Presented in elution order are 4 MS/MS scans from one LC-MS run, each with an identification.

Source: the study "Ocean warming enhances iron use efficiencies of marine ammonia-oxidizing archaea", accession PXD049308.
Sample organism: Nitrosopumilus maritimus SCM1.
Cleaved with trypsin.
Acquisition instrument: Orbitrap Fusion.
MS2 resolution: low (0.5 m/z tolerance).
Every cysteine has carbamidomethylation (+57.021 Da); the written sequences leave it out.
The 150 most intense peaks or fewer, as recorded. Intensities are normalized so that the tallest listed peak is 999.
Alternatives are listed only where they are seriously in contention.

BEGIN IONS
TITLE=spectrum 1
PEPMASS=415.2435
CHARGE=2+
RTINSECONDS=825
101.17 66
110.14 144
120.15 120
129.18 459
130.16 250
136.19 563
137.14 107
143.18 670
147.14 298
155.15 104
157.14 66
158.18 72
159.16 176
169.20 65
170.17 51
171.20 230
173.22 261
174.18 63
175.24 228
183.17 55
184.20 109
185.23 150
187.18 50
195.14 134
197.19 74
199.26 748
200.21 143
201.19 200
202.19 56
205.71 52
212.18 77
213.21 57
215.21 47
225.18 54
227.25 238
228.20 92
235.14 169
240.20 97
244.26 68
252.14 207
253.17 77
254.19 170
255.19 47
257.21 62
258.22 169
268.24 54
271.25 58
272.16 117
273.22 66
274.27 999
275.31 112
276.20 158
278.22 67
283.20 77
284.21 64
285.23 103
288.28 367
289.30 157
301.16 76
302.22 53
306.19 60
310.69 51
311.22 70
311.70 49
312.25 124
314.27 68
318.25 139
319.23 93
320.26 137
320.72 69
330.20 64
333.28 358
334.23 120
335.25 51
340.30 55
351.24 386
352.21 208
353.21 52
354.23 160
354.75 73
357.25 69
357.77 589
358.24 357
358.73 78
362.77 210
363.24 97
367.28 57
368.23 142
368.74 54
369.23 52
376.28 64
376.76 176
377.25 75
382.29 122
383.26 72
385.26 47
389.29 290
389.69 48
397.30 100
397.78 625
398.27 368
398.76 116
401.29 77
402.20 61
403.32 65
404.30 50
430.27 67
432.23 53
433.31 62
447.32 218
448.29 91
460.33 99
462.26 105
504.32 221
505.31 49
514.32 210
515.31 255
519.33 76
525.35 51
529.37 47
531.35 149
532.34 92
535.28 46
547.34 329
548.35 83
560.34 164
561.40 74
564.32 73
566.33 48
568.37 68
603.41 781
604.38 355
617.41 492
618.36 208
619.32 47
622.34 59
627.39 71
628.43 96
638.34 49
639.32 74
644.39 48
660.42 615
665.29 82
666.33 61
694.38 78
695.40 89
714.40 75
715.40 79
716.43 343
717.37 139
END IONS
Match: ILVDDVR (98%)
Modified residues: none; Monoisotopic mass: 828.4705 Da; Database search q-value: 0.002; Protein match: Translin (Nmar_0319, A9A431); Species: Nitrosopumilus maritimus; Stretches of unproven order: none
Ions assigned:
y1-H2O	157.14
y1-NH3	158.18
y1	175.24
a2	199.26
b2	227.25
y2-NH3	257.21
y2	274.27
y3	389.29
y4	504.32
y4 isotope	505.31
y5	603.41
y5 isotope	604.38
y6	716.43
y6 isotope	717.37

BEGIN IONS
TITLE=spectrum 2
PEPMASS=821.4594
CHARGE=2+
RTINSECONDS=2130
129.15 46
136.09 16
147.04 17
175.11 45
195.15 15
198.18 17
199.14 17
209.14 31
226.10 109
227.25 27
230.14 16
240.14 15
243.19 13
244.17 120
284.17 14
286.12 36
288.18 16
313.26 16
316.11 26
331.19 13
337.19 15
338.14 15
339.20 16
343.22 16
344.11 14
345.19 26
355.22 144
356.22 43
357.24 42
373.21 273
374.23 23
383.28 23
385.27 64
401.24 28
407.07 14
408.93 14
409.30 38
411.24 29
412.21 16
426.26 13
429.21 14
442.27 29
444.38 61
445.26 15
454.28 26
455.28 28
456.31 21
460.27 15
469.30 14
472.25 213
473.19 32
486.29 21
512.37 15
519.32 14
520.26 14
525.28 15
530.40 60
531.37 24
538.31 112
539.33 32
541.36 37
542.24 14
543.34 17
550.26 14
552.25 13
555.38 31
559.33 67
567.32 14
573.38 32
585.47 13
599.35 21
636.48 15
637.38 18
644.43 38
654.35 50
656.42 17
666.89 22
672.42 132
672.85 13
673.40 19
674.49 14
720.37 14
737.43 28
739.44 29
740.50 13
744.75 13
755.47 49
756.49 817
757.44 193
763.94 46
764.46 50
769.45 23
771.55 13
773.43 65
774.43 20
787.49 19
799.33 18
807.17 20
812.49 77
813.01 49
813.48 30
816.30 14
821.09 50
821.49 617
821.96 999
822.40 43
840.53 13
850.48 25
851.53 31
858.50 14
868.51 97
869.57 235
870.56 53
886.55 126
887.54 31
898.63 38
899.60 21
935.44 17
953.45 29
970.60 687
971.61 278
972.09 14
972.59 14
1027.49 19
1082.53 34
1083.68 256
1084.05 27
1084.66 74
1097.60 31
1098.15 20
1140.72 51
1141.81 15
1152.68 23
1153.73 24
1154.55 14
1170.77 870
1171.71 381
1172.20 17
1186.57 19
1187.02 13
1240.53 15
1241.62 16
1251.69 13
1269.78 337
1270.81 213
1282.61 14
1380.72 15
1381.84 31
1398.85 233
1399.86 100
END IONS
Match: DKEVSITIPEEILR (99%)
Modified residues: none; Monoisotopic mass: 1640.8985 Da; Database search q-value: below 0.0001; Protein match: Peptidyl-prolyl cis-trans isomerase (Nmar_1730, A9A2U9); Species: Nitrosopumilus maritimus; Stretches of unproven order: P9-E10
Ions assigned:
y1	175.11
b2-H2O	226.10
b2	244.17
a3	345.19
b3-H2O	355.22
b3	373.21
b3 isotope	374.23
y3-H2O	383.28
y3	401.24
a4	444.38
b4-H2O	454.28
b4-NH3	455.28
b4	472.25
b4 isotope	473.19
y4	530.40
b5-H2O	541.36
b5	559.33
a6	644.43
b6-H2O	654.35
b6	672.42
y6-NH3	739.44
y6-NH3 isotope	740.50
b7-H2O	755.47
y6	756.49
y6 isotope	757.44
y13++	763.94
b7	773.43
b7 isotope	774.43
parent-H2O++	812.49
y7-H2O	851.53
b8-H2O	868.51
y7	869.57
y7 isotope	870.56
b8	886.55
b8 isotope	887.54
y8	970.60
y8 isotope	971.61
y9	1083.68
y10-H2O	1152.68
y10-NH3	1153.73
y10-NH3 isotope	1154.55
y10	1170.77
y10 isotope	1171.71
y11	1269.78
y11 isotope	1270.81
y12-NH3	1381.84
y12	1398.85
y12 isotope	1399.86

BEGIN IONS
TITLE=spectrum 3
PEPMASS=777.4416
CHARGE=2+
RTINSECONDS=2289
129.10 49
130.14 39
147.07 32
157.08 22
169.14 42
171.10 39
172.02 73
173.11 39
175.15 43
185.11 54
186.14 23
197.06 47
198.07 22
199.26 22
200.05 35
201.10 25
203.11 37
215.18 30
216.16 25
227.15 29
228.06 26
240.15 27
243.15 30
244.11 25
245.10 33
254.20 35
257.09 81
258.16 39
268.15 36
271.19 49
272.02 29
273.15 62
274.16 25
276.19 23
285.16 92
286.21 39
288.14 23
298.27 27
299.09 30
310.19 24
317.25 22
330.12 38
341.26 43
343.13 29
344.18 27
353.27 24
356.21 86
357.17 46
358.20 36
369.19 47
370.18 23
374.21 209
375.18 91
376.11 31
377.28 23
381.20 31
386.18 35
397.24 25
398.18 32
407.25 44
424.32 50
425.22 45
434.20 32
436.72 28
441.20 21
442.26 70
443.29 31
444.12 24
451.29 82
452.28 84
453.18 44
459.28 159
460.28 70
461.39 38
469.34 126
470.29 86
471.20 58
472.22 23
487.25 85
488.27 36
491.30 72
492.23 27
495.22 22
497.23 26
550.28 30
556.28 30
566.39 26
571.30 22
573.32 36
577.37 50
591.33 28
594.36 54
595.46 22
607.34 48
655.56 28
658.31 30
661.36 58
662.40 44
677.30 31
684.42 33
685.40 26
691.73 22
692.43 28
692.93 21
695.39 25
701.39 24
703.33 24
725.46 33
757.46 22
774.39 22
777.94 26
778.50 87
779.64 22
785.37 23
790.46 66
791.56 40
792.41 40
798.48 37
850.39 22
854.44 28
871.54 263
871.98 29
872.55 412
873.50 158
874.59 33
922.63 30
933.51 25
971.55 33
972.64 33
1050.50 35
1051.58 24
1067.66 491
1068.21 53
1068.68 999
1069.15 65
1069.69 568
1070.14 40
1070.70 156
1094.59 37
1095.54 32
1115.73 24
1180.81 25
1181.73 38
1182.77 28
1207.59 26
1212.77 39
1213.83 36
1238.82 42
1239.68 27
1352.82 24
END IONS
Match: TTNGLPVPLGINVMK (99%)
Modified residues: none; Monoisotopic mass: 1552.8647 Da; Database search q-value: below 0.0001; Protein match: 1,4-dihydroxy-6-naphtoate synthase (mqnD, A9A4F3); Species: Nitrosopumilus maritimus; Stretches of unproven order: P6-V7, P8-L9, G10-I11, V13-M14
Ions assigned:
y1-H2O	129.10
y1	147.07
a2	175.15
b2-H2O	185.11
b2	203.11
b3	317.25
b4-H2O	356.21
b4	374.21
y3	377.28
a5	459.28
b5-H2O	469.34
b5	487.25
b5 isotope	488.27
y4	491.30
y4 isotope	492.23
b6-H2O	566.39
y6	661.36
y7-NH3	757.46
y8	871.54
b10-NH3	933.51
y10	1067.66
y11	1180.81

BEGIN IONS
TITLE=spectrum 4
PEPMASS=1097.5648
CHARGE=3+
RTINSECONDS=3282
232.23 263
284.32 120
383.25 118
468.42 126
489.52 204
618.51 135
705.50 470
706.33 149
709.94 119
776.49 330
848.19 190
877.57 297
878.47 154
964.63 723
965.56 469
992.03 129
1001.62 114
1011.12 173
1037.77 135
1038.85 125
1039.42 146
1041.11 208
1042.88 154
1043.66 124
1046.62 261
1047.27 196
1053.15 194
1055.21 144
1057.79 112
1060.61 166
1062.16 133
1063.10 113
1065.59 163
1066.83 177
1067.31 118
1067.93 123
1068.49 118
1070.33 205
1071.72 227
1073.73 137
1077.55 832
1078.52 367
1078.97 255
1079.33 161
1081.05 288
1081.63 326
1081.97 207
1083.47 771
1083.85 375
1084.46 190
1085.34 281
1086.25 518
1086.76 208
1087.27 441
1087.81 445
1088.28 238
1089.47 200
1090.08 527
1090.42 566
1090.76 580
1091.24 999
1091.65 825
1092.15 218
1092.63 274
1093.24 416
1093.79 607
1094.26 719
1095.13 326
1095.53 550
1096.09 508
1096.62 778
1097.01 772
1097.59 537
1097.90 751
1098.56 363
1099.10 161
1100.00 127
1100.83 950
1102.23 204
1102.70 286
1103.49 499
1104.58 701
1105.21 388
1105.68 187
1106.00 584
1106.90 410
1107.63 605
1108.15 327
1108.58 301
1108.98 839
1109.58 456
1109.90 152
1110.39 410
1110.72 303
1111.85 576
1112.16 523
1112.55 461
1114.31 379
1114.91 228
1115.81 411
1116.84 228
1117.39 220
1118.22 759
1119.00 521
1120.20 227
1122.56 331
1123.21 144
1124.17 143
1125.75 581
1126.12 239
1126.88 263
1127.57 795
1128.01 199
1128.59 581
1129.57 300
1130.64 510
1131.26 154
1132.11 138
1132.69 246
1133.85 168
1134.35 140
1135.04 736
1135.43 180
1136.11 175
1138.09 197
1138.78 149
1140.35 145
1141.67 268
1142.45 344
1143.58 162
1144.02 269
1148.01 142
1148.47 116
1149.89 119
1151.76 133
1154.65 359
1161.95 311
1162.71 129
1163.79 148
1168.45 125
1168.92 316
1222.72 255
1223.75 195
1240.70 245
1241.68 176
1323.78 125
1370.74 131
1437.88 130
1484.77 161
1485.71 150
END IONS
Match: IGLVINSPNQSVTLQELDEIYSTASESGIGR (90%)
Modified residues: none; Monoisotopic mass: 3289.6678 Da; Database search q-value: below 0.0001; Protein match: Glycoside hydrolase family 42 N-terminal domain-containing protein (Nmar_1626, A9A644); Species: Nitrosopumilus maritimus; Stretches of unproven order: I1-L3, I5-V12, L14-L17, D18-E19, E26-I29, G30-R31
Ions assigned:
y2	232.23
b3	284.32
b4	383.25
y6	618.51
y7	705.50
y7 isotope	706.33
y8	776.49
y9	877.57
y9 isotope	878.47
y10	964.63
y10 isotope	965.56
parent-H2O+++	1091.65
y11	1127.57
b12	1222.72
b12 isotope	1223.75
y12	1240.70
y12 isotope	1241.68
b13	1323.78
y14	1484.77
y14 isotope	1485.71